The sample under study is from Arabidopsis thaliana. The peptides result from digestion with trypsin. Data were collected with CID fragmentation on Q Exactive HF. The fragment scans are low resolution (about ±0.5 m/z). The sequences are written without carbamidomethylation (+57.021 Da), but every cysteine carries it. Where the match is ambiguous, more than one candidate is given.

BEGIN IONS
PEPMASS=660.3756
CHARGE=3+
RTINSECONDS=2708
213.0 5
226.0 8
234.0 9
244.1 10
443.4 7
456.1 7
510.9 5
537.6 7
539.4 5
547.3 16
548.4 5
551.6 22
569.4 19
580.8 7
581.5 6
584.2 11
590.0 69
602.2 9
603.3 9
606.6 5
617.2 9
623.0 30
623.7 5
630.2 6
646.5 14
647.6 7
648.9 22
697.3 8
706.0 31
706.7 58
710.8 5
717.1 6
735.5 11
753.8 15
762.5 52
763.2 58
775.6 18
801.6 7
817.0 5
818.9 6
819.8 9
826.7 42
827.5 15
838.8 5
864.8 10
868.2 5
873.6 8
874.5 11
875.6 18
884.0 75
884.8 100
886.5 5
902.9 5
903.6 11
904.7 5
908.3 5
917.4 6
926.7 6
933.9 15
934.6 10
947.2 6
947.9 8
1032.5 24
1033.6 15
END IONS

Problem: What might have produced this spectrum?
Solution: IVDKLSYKEQEVSLLSK, probability 99%

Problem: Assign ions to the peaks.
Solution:
213.0  b2
234.0  y2
547.3  y5
548.4  y5 M+1
569.4  b5
580.8  y10 2+
590.0  y15 3+
603.3  b10 2+
623.0  y16 3+
646.5  y6
647.6  y6 M+1
706.0  y12 2+
717.1  b12 2+
762.5  y13 2+
775.6  y7
801.6  b7-H2O
817.0  b14 2+
826.7  y14 2+
864.8  b15-H2O 2+
873.6  b15 2+
884.0  y15 2+
903.6  y8
904.7  y8 M+1
933.9  y16 2+
1032.5  y9
1033.6  y9 M+1

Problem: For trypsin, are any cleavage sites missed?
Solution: 2 in total, after K4 and K8.

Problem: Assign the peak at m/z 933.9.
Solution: The identity of the m/z 933.9 peak is y16 2+: the last 16 residues (VDKLSYKEQEVSLLSK), charge 2+.

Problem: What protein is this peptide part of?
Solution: N-terminal acetyltransferase A complex auxiliary subunit NAA15 (NAA15, Q8VZM1), residues 219 to 235; number of other genes with the same peptide: 1.